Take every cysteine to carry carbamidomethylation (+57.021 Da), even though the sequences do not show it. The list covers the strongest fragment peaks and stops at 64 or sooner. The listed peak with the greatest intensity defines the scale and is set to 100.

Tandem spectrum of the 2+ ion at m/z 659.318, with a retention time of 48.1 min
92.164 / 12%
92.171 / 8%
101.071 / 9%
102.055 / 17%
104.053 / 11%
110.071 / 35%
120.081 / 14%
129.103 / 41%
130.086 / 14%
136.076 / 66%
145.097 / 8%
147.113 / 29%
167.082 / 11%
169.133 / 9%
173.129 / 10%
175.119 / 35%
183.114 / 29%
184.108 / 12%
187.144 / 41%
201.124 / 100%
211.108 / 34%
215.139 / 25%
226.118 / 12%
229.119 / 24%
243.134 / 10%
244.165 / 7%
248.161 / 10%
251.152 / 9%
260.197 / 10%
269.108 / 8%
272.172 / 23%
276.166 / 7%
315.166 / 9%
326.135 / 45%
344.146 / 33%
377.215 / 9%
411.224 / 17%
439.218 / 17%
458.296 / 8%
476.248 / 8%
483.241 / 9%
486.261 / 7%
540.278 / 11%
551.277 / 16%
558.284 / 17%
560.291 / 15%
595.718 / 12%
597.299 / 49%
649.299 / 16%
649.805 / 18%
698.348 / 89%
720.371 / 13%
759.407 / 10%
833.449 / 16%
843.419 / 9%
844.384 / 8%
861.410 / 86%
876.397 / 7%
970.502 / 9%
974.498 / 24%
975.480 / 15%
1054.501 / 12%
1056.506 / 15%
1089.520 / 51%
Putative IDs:
- EVDLYTGYTTR (almost certain)
Elemental formula: C58H88N14O21 | Calculated monoisotopic mass: 1316.6248 Da | Explained intensity: 51% | Cleavages seen: 9 of 10 | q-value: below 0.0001 | Observed mass: 1316.621 Da
Peak annotations: 175.119 is y1, 276.166 is y2, 377.215 is y3, 540.278 is y4, 597.299 is y5, 698.348 is y6, 861.410 is y7, 974.498 is y8, 1089.520 is y9, 229.119 is b2, 344.146 is b3, 844.384 is y7-NH3, 211.108 is b2-H2O, 326.135 is b3-H2O, 439.218 is b4-H2O, 102.055 is a1, 201.124 is a2, 136.076 is imm(Y)

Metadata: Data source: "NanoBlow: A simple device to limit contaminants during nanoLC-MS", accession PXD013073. Material from Mus musculus was analysed. Sample details: material: brain tryptic digest; dose: 100 ng peptide injected. Digestion protease: trypsin. Instrument used: Q Exactive. Fragmentation used: HCD.